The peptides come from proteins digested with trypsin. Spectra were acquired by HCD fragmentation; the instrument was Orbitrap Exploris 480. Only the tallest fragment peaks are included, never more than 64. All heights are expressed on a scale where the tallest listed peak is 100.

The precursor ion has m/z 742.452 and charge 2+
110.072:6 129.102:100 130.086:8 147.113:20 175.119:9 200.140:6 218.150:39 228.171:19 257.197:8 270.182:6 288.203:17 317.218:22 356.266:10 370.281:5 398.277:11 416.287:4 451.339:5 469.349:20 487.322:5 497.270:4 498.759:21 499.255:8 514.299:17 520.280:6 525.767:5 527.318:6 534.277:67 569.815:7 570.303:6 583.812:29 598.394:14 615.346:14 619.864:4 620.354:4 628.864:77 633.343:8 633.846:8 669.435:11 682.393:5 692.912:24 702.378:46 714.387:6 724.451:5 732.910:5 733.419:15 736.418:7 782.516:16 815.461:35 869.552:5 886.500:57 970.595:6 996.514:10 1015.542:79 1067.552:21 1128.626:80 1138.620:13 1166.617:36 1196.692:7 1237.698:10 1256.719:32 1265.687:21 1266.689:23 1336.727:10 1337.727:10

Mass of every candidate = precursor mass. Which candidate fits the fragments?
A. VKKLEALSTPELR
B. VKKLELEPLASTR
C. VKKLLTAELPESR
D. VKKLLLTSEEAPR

A = VKKLEALSTPELR. The b and y ion matches total 21 for A, 11 for B, 9 for C and 9 for D.

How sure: 90%
Fragment assignments: [(175.12, "y(1)"), (288.20, "y(2)"), (514.30, "y(4)"), (615.35, "y(5)"), (702.38, "y(6)"), (815.46, "y(7)"), (886.50, "y(8)"), (1015.54, "y(9)"), (1128.63, "y(10)"), (1256.72, "y(11)"), (628.86, "y(11) 2+"), (692.91, "y(12) 2+"), (228.17, "b(2)"), (356.27, "b(3)"), (469.35, "b(4)"), (598.39, "b(5)"), (669.44, "b(6)"), (782.52, "b(7)"), (869.55, "b(8)"), (970.60, "b(9)"), (1196.69, "b(11)"), (497.27, "y(4)-NH3"), (619.86, "y(11)-H2O 2+"), (620.35, "y(11)-NH3 2+"), (451.34, "b(4)-H2O"), (257.20, "internal-KK"), (370.28, "internal-KKL")]